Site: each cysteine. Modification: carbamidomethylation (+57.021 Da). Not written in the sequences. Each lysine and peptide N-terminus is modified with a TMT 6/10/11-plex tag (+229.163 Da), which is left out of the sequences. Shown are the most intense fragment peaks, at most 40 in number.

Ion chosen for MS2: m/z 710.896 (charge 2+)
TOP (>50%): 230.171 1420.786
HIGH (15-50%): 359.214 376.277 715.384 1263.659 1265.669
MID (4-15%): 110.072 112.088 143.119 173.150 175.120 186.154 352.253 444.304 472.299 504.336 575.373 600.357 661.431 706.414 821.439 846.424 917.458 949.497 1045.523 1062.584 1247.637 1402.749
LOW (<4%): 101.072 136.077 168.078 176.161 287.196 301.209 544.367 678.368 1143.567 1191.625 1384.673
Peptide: ELQDMAQK
P(correct): 0.99
Theoretical neutral mass: 1419.7797 Da; Bonds covered: 7 of 7; From protein: Hypothetical outer membrane protein (H16_A2046, Q0KA25); Location: 66-73; Organism: Cupriavidus necator; Observed mass: 1419.777 Da; Residues the ladder does not order: none
Matched peaks: p 1420.786 | tag ion 230.171 | y(1) 376.277 | b(4) 715.384 | b(1) 359.214 | y(4) 706.414 | y(2) 504.336 | b(2) 472.299 | y(3) 575.373 | b(5) 846.424 | b(6) 917.458 | b(7) 1045.523 | y(5) 821.439 | b(3) 600.357 | a(2) 444.304 | y(7) 1062.584 | y(6) 949.497 | immonium Q 101.072

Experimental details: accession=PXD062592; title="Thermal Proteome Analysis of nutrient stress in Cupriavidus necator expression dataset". Origin (species): Cupriavidus necator H16. Sample conditions: strain: H16; material: cells. The digest was prepared with trypsin. Instrument: Q Exactive. The software merged each recognised isotope cluster into one peak at charge 1.